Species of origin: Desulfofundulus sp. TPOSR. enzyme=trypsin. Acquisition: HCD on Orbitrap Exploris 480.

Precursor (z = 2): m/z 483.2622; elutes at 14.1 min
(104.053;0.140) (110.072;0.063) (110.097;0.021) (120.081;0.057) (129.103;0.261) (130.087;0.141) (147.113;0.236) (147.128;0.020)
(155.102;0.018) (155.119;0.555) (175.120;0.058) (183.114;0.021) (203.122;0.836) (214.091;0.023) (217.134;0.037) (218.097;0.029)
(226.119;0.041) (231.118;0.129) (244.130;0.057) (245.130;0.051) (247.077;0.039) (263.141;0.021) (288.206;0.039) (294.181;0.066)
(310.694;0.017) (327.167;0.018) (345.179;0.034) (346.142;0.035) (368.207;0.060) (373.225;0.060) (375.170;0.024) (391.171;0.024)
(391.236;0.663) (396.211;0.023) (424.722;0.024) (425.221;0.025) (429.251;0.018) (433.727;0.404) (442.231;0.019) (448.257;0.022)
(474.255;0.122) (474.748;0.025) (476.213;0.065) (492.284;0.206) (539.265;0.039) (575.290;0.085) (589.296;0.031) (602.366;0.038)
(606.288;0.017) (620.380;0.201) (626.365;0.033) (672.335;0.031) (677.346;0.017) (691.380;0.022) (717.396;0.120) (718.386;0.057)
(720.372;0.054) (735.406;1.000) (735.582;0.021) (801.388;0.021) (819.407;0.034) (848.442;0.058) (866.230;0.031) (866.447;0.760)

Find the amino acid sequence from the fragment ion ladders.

Precursor m/z = 483.2622, charge = 2+, neutral mass = 964.510 Da.

The y-ion series, read from the C-terminus, with a start of 19.018 (water plus a proton):
y1 147.113: +128.095 = K
y2 294.181: +147.068 = F
y3 391.236: +97.055 = P
y4 492.284: +101.048 = T
y5 620.380: +128.096 = K
y6 735.406: +115.026 = D
y7 866.447: +131.041 = M
Delta (MH+ - last y): 99.07 = V

b fragments, read from the N-terminus, starting with one proton (1.007):
b2 231.118: +230.111 = a gap, perhaps M + V
b3 346.142: +115.024 = D
b5 575.290: +229.148 = a gap, perhaps K + T
b6 672.335: +97.045 = P
b7 819.407: +147.072 = F
Step from the last b ion to MH+ less water: 128.10 = K

The peptide assignment is VMDKTPFK, for which the calculated mass is 964.505 Da.

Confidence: 99%
Peak labels: 147.11 is y1, 294.18 is y2, 391.24 is y3, 492.28 is y4, 620.38 is y5, 310.69 is y5²⁺, 735.41 is y6, 368.21 is y6²⁺, 866.45 is y7, 433.73 is y7²⁺, 231.12 is b2, 346.14 is b3, 575.29 is b5, 672.34 is b6, 819.41 is b7, 129.10 is y1-H2O, 130.09 is y1-NH3, 373.23 is y3-H2O, 602.37 is y5-H2O, 717.40 is y6-H2O, 718.39 is y6-NH3, 848.44 is y7-H2O, 424.72 is y7-H2O²⁺, 203.12 is a2, 474.26 is parent-H2O²⁺, 474.75 is parent-NH3²⁺, 217.13 is int. PF-CO, 244.13 is int. DK, 245.13 is int. PF, 247.08 is int. MD, 327.17 is int. DKT-H2O, 345.18 is int. DKT, 375.17 is int. MDK, 442.23 is int. DKTP, 104.05 is imm. M, 120.08 is imm. F, 425.22 is y7-H2O²⁺ M+1